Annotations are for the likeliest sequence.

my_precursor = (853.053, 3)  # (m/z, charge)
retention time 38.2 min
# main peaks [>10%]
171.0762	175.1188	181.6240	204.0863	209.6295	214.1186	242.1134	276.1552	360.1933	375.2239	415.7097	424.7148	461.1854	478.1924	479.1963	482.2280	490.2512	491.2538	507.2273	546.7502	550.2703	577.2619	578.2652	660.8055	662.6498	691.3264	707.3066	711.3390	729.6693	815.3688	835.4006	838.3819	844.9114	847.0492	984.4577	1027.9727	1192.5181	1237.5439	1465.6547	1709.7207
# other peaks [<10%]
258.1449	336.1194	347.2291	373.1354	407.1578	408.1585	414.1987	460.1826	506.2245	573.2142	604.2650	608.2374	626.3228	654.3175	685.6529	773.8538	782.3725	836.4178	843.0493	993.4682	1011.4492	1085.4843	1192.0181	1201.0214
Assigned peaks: 424.7148 y(7)^2, 546.7502 y(9)^2, 847.0492 prec-18^3, 1465.6547 b(14), 209.6295 y(3)^2, 242.1134 b(3), 175.1188 y(1), 482.2280 y(8)^2, 660.8055 y(11)^2, 171.0762 b(2), 984.4577 y(17)-17^2, 1192.5181 b(22)^2 isotope, 360.1933 y(6)^2, 1027.9727 y(18)-17^2, 1709.7207 b(16), 1237.5439 b(12), 415.7097 y(7)-18^2, 815.3688 y(22)^3, 214.1186 a(3), 506.2245 b(10)^2, 1192.0181 b(22)^2, 1085.4843 y(19)-17^2, 773.8538 y(13)^2, 604.2650 y(10)^2, 1011.4492 b(10), 573.2142 b(6), 373.1354 internal GAED
Rank 1: [Acetyl]-AGAEDSPGRQPELDEDETAESRR (confidence 0.99)
PTMs: acetylation on the N-terminus
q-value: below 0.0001
Source protein: Plasmanylethanolamine desaturase 1 (LOC100760484, A0A8C2LQK6)
Protein positions: 2-24
Taxon: Cricetulus griseus

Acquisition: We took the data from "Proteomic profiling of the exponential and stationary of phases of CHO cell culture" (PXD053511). Biological source: Cricetulus griseus. Cells treated briefly with cycloheximide, pelleted, RIPA lysis with sonication, semi-automated SP3 tryptic digestion; nano-LC C18 (50 cm PepMap) 140 min gradient, Orbitrap Eclipse positive-mode DDA with HCD, Orbitrap MS2. Cleaved with trypsin. Setup: Orbitrap Eclipse, HCD.